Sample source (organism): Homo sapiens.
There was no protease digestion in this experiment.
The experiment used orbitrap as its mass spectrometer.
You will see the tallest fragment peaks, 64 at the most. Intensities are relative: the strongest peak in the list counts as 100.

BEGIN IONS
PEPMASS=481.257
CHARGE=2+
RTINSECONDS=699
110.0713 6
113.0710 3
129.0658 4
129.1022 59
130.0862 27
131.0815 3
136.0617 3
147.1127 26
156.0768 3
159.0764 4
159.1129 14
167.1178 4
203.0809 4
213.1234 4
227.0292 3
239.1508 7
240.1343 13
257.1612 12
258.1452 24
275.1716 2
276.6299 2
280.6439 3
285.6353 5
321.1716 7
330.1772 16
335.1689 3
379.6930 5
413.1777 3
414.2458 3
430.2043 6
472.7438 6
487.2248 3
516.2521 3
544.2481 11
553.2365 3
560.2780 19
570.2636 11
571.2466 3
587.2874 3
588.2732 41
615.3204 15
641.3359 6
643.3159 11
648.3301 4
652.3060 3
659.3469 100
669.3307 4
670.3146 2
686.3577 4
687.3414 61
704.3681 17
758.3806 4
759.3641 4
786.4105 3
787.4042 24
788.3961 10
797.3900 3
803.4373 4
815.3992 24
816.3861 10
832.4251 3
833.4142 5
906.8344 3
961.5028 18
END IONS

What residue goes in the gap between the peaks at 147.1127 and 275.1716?
A residue mass of 128.0586, that of glutamine (Q), matches the observed gap of 128.0589.

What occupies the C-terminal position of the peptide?
Lysine [K].

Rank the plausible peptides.
GTDRGTVQK
Confidence: 0.99

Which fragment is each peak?
659.3469 = a7, 687.3414 = b7, 129.1022 = y1-18, 588.2732 = b6, 130.0862 = y1-17, 147.1127 = y1, 258.1452 = y2-17, 815.3992 = b8, 787.4042 = a8, 560.2780 = a6, 961.5028 = parent, 257.1612 = y2-18, 570.2636 = b6-18, 472.7438 = parent-17^2+, 430.2043 = b4, 285.6353 = b6-18^2+, 669.3307 = b7-18, 803.4373 = y7, 159.0764 = b2, 786.4105 = y7-17, 413.1777 = b4-17, 571.2466 = b6-17, 335.1689 = b7-18^2+, 131.0815 = a2, 487.2248 = b5, 797.3900 = b8-18, 414.2458 = int RGTV, 670.3146 = b7-17, 275.1716 = y2

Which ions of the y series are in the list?
y1, y2 and y7.

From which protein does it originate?
Semaphorin-3F (SEMA3F, Q13275), residues 484 to 492 (not unique: other genes encoding it, 1).

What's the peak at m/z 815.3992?
m/z 815.3992 is due to b8, that is, the first 8 residues (GTDRGTVQ), charge 1+.